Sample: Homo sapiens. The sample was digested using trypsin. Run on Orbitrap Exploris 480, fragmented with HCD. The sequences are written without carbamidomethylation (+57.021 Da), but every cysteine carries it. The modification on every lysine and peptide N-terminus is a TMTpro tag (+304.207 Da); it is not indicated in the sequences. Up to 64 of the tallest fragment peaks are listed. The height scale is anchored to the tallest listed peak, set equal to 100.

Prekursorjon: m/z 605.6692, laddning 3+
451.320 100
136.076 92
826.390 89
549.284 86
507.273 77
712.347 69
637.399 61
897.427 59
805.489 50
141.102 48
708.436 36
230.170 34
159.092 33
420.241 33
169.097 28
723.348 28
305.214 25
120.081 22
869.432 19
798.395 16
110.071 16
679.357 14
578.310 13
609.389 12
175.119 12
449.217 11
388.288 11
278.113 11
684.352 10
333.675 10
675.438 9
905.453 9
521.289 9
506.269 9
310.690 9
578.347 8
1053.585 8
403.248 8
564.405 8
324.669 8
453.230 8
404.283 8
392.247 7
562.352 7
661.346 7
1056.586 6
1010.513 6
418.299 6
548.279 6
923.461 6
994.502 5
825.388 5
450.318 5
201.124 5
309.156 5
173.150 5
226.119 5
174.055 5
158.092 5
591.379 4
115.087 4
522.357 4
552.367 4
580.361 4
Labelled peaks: 451.320: y1, 637.399: y2, 708.436: y3, 805.489: y4, 403.248: y4^2, 420.241: b1, 549.284: b2, 712.347: b3, 826.390: b4, 897.427: b5, 1010.513: b6, 310.690: y2-17^2, 392.247: a1, 521.289: a2, 684.352: a3, 798.395: a4, 869.432: a5, 141.102: int(PA-28), 169.097: int(PA), 278.113: int(YN), 136.076: imm(Y), 159.092: imm(W), 305.214: cleaved tag
Sequence: DEYNALPAWK - 0.99
Modified residues: only the fixed ones
Elemental formula: C72[13C]14H129N15[15N]4O23
Precursor mass error: -0.1 ppm
Intensity explained: 67%
Cleavages seen: 9 of 9
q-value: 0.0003
Stretches of unproven order: none
Likely co-fragmented peptide: DSTDISAVLGTK/3 at m/z 605.68, with 507.273: b2, 552.367: y2, 609.389: y3, 723.348: b4, 923.461: b6, 994.502: b7